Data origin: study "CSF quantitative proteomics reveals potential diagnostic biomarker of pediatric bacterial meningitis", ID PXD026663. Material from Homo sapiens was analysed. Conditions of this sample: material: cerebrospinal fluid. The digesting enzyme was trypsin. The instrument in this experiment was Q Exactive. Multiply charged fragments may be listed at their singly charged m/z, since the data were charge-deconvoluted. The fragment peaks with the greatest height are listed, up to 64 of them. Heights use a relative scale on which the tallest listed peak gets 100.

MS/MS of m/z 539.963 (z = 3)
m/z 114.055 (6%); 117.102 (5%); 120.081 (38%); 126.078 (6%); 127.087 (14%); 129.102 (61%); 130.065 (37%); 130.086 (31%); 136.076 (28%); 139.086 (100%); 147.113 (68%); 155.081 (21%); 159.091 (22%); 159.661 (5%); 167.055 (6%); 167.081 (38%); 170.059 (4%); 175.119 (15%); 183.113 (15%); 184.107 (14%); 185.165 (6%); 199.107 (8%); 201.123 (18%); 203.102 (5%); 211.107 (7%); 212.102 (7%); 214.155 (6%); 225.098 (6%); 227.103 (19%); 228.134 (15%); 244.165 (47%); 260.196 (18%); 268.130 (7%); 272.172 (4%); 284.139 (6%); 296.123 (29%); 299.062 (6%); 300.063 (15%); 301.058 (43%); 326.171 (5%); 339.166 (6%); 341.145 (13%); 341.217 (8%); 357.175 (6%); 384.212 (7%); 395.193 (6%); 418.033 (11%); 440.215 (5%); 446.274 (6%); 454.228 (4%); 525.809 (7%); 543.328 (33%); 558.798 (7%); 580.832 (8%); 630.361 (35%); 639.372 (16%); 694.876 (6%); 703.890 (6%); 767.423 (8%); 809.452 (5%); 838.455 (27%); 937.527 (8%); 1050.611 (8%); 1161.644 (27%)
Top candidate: [Carbamidomethyl]-GPEVQLVAHSPWLK
Confidence in the match: 65%
Alternatives: GPE[Carbamidomethyl]VQLVAHSPWLK 5%; other 30%
Positional isomers that this scan does not fully resolve.
Precursor neutral mass: 1616.867 Da
Peak labels (first sequence): y1-H2O 129.102 | y1-NH3 130.086 | y1 147.113 | immonium W 159.091 | a2 184.107 | b2 212.102 | y2 260.196 | y4 2+ 272.172 | int(PEV) 326.171 | int(EVQ-H2O) 339.166 | b3 341.145 | int(VQL) 341.217 | int(EVQ) 357.175 | y6 2+ 384.212 | b4 440.215 | y3 446.274 | int(PEVQ) 454.228 | y9 2+ 525.809 | y4 543.328 | y10-H2O 2+ 580.832 | y5 630.361 | y11 2+ 639.372 | y12 2+ 703.890 | y6 767.423 | y7 838.455 | y8 937.527 | y9 1050.611 | y10-NH3 1161.644